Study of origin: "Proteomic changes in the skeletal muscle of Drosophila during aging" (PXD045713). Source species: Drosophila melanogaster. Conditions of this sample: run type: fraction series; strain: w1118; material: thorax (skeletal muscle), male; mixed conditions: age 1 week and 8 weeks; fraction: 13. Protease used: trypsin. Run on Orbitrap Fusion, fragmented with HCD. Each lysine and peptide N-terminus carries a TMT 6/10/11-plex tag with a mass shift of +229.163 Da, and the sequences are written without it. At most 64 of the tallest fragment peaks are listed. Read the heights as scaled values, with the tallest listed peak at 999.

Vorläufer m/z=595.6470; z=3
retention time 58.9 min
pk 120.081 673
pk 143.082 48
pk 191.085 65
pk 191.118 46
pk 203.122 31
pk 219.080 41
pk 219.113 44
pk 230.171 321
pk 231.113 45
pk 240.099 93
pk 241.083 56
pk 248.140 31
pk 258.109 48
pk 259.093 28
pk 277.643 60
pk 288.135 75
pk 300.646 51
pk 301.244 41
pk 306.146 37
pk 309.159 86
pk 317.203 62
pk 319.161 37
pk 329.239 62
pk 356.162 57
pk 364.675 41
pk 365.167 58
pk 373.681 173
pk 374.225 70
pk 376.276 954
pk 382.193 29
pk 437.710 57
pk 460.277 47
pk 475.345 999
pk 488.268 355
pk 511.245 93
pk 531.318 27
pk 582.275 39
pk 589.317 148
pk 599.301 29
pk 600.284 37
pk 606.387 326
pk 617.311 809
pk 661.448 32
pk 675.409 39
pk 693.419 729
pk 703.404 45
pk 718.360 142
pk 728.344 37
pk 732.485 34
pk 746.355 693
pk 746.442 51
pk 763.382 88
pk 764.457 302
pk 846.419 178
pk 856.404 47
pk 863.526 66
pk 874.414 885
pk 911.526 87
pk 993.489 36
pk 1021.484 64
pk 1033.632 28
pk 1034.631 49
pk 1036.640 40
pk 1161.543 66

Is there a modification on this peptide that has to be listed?
Nope.

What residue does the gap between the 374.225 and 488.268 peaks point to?
Delta = 114.043; match: asparagine (N) (residue mass 114.043).

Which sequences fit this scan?
SGNEEQFASMVK, 99%

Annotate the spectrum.
376.276 = y1, 475.345 = y2, 606.387 = y3, 693.419 = y4, 764.457 = y5, 911.526 = y6, 317.203 = b1, 374.225 = b2, 488.268 = b3, 617.311 = b4, 746.355 = b5, 874.414 = b6, 1021.484 = b7, 675.409 = y4-H2O, 746.442 = y5-H2O, 599.301 = b4-H2O, 600.284 = b4-NH3, 728.344 = b5-H2O, 856.404 = b6-H2O, 1161.543 = b9-H2O, 460.277 = a3, 589.317 = a4, 718.360 = a5, 846.419 = a6, 993.489 = a7, 191.085 = int(SM-CO), 191.118 = int(FA-CO), 219.080 = int(SM), 219.113 = int(FA), 240.099 = int(EQ-H2O), 241.083 = int(EE-H2O), 258.109 = int(EQ), 259.093 = int(EE), 288.135 = int(FAS-H2O), 306.146 = int(FAS), 120.081 = F immonium, 230.171 = whole tag

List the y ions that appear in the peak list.
y1, y2, y3, y4, y5 and y6.

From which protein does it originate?
Alpha-amylase B (Amy-d, P81641), residues 89 to 100 (other genes whose proteins hold it: 1).